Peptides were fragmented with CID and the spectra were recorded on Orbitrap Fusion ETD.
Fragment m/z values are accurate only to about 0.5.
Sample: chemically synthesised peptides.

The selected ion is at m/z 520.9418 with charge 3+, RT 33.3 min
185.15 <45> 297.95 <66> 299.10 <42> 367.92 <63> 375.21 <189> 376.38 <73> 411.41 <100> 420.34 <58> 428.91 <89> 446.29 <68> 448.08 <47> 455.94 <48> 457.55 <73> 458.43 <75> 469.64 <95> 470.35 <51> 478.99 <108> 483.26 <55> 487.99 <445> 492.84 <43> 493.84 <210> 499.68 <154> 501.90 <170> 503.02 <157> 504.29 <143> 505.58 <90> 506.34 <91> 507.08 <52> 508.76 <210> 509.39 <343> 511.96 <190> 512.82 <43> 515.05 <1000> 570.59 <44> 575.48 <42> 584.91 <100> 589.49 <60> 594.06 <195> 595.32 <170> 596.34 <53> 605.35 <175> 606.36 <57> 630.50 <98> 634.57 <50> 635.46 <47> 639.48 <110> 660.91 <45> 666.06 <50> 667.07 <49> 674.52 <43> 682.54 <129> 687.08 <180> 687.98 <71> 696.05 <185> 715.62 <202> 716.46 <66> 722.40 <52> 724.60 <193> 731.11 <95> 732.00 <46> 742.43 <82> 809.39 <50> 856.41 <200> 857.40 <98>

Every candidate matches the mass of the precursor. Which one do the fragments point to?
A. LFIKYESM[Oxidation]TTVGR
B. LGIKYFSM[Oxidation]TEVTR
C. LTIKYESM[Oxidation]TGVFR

B.

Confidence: 0.99
Marked peaks: 515.05 (prec-18^3), 493.84 (y8^2), 594.06 (b10^2), 724.60 (y12^2), 375.21 (y3), 696.05 (y11^2), 605.35 (y5), 504.29 (y4), 639.48 (y10^2), 478.99 (b8^2), 584.91 (b10-18^2), 630.50 (y10-18^2), 420.34 (y7^2), 606.36 (y5 iso1), 722.40 (b6), 809.39 (b7)